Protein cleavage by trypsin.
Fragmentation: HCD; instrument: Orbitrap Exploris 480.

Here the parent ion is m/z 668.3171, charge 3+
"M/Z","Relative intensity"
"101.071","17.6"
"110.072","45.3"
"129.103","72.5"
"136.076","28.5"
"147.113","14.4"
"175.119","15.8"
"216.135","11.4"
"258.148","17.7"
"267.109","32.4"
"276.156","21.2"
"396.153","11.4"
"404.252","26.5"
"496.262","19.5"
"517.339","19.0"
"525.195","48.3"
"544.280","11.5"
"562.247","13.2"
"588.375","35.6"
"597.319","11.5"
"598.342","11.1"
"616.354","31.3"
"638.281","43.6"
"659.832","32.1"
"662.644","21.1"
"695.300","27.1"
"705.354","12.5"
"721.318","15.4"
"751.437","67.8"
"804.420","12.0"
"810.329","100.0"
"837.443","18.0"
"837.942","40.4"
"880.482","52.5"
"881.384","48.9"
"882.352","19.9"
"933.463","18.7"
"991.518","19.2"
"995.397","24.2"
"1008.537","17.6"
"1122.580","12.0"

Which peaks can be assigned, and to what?
147.11 y1+ +K; 276.16 y2+ +E; 404.25 y3+ +K; 517.34 y4+ +L; 588.38 y5+ +A; 751.44 y6+ +Y; 880.48 y7+ +E; 1008.54 y8+ +Q; 1122.58 y9+ +N; 597.32 y10++ +A; 267.11 b2+ +HE; 396.15 b3+ +E; 525.20 b4+ +E; 638.28 b5+ +L; 695.30 b6+ +G; 810.33 b7+ +D; 129.10 y1-H2O+; 258.15 y2-H2O+; 991.52 y8-NH3+; 496.26 y8-NH3++; 662.64 precursor-NH3+++; 101.07 Q immonium; 110.07 H immonium; 136.08 Y immonium

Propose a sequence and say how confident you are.
HEEELGDANQEYALKEK, 0.99

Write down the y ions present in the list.
y1, y2, y3, y4, y5, y6, y7, y8, y9 and y10.

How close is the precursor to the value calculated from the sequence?
m/z (calc) = 668.3166; error = +0.8 ppm.

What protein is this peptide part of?
Transcription factor S (rpm, Q6LXC3, Methanococcus maripaludis), residues 26 to 42.